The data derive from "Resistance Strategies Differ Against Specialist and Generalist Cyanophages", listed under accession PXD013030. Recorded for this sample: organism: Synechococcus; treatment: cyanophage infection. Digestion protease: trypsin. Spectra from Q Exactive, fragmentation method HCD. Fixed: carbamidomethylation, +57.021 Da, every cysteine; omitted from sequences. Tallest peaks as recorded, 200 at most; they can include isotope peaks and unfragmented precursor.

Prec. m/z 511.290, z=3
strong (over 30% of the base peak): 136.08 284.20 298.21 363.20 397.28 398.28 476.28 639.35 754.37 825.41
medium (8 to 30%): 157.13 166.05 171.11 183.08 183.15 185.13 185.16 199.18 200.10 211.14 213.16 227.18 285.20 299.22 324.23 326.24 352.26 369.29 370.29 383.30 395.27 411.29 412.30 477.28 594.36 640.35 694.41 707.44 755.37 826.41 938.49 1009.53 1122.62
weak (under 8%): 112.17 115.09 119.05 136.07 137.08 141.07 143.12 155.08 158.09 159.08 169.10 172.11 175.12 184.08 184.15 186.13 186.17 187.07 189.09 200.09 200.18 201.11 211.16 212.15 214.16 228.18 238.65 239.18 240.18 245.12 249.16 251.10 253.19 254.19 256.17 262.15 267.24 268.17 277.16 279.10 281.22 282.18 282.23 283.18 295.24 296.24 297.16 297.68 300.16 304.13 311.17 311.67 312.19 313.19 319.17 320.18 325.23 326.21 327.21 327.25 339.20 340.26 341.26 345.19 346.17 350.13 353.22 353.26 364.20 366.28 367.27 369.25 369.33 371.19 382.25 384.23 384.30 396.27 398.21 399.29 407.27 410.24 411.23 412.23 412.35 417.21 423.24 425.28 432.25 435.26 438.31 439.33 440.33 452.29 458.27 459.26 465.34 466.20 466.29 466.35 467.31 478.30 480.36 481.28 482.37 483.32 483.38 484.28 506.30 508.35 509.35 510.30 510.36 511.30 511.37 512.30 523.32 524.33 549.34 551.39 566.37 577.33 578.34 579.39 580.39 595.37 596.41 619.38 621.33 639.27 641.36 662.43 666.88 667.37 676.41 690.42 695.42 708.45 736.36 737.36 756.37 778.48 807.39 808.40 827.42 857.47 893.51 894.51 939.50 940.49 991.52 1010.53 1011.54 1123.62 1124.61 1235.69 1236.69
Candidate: AQPLLALADYITSR [99%]
Modifications: none
Elemental formula: C69H114N18O21
Monoisotopic mass: 1530.8406 Da
Share of listed intensity explained: 50%
Stretches of unproven order: A1-Q2
Fragment annotation: 175.12: y1; 262.15: y2; 363.20: y3; 476.28: y4; 238.65: y4²⁺; 639.35: y5; 320.18: y5²⁺; 754.37: y6; 825.41: y7; 938.49: y8; 1009.53: y9; 1122.62: y10; 1235.69: y11; 666.88: y12²⁺; 200.10: b2; 297.16: b3; 410.24: b4; 523.32: b5; 594.36: b6; 707.44: b7; 778.48: b8; 893.51: b9; 158.09: y1-NH3; 245.12: y2-NH3; 345.19: y3-H2O; 346.17: y3-NH3; 458.27: y4-H2O; 459.26: y4-NH3; 621.33: y5-H2O; 311.17: y5-H2O²⁺; 736.36: y6-H2O; 807.39: y7-H2O; 991.52: y9-H2O; 183.08: b2-NH3; 506.30: b5-NH3; 577.33: b6-NH3; 690.42: b7-NH3; 172.11: a2; 382.25: a4; 566.37: a6; 256.17: ALA internal; 298.21: LLA internal; 300.16: LAD internal; 324.23: PLL internal; 339.20: QPL internal; 350.13: ADY internal; 369.25: LALA internal; 371.19: ALAD internal; 395.27: PLLA internal; 411.29: LLAL internal; 452.29: QPLL internal; 508.35: PLLAL internal; 579.39: PLLALA internal; 136.08: immonium Y; 137.08: immonium Y+i; 184.08: b2-NH3+i; 201.11: b2+i; 299.22: LLA internal+i; 311.67: y5-H2O²⁺+i; 325.23: PLL internal+i; 364.20: y3+i; 396.27: PLLA internal+i; 477.28: y4+i; 509.35: PLLAL internal+i; 524.33: b5+i; 578.34: b6-NH3+i; 580.39: PLLALA internal+i; 595.37: b6+i; 640.35: y5+i; 641.36: y5+2i; 708.45: b7+i; 737.36: y6-H2O+i; 755.37: y6+i; 756.37: y6+2i; 808.40: y7-H2O+i; 826.41: y7+i; 827.42: y7+2i; 894.51: b9+i; 939.50: y8+i; 1010.53: y9+i; 1011.54: y9+2i; 1123.62: y10+i; 1236.69: y11+i